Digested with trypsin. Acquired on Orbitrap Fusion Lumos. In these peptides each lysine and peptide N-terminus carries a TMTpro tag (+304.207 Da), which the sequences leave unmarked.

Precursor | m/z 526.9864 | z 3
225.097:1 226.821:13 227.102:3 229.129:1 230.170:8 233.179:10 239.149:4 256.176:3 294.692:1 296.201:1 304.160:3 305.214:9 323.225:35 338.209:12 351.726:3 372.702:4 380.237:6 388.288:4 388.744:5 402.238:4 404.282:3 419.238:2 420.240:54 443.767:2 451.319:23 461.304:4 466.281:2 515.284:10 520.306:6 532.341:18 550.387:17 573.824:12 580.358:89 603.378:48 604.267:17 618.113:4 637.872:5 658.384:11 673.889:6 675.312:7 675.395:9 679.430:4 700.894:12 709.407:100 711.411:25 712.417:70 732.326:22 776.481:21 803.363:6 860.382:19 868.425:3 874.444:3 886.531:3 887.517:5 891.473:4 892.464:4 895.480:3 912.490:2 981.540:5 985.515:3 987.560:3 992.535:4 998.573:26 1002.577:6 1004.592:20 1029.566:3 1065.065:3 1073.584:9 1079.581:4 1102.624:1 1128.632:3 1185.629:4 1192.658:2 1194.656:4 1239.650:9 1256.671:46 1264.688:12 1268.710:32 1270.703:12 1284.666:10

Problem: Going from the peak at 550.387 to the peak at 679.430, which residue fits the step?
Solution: Gap: 129.043 | Match: glutamate (E) | Residue mass: 129.043

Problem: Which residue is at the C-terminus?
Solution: Residue: lysine (K).

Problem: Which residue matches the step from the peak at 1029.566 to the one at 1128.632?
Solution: It works out to 99.066, which fits valine (V) (residue mass 99.068).

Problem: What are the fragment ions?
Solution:
ion	m/z
intact tag	305.214
b3^2+	338.209
y4^2+	388.744
b4^2+	402.238
b1	420.240
y5-18^2+	443.767
y1	451.319
b6^2+	515.284
y2	550.387
y7^2+	580.358
b3-17	658.384
y3	679.430
y4	776.481
y5-18	886.531
y5-17	887.517
b6	1029.566
b7	1128.632

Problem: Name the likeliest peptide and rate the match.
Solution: DVRQPEVK
Estimated confidence: 99%

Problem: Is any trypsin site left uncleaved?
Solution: Missed cleavage count: 1; located after R3.

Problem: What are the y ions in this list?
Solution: y1, y2, y3, y4 and y7.

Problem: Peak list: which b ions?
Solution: b1, b3, b4, b6 and b7.